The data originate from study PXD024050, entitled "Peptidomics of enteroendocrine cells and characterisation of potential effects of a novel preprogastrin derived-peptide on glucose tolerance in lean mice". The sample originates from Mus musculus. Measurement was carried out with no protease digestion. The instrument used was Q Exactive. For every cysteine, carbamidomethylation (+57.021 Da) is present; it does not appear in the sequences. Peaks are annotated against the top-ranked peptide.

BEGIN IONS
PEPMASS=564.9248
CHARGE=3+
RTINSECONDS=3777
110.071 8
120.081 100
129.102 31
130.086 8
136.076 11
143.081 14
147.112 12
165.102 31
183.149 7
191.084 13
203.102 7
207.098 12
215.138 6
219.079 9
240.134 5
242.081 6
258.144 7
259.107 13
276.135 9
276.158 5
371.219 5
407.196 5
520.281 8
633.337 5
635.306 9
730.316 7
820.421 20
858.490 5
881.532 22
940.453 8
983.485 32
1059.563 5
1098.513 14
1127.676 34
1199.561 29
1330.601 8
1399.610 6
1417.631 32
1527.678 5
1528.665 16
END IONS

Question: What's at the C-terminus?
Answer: K (lysine).

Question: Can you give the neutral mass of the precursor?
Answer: The value is 1691.753 Da, the product of (m/z − 1.00728) and 3.

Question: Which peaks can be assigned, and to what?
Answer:
| m/z | ion |
|---|---|
| 120.081 | imm F |
| 129.102 | y1-H2O |
| 130.086 | y1-NH3 |
| 136.076 | imm Y |
| 147.112 | y1 |
| 191.084 | int(SM-CO) |
| 219.079 | int(SM) |
| 258.144 | y2-H2O |
| 259.107 | b2-NH3 |
| 276.135 | b2 |
| 276.158 | y2 |
| 407.196 | y3 |
| 520.281 | y4 |
| 635.306 | y5 |
| 820.421 | y7 |
| 983.485 | y8 |
| 1098.513 | y9 |
| 1199.561 | y10 |
| 1330.601 | y11 |
| 1399.610 | b12-H2O |
| 1527.678 | y13-H2O |

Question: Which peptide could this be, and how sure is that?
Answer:
* FQSMTDYGKDLMEK (99%)

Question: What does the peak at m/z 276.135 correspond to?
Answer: m/z 276.135: b2, the first 2 residues (FQ), charge 1+.

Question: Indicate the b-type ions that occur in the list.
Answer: b2.

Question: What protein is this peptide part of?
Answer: Apolipoprotein A-II (Apoa2, P09813), residues 38 to 51.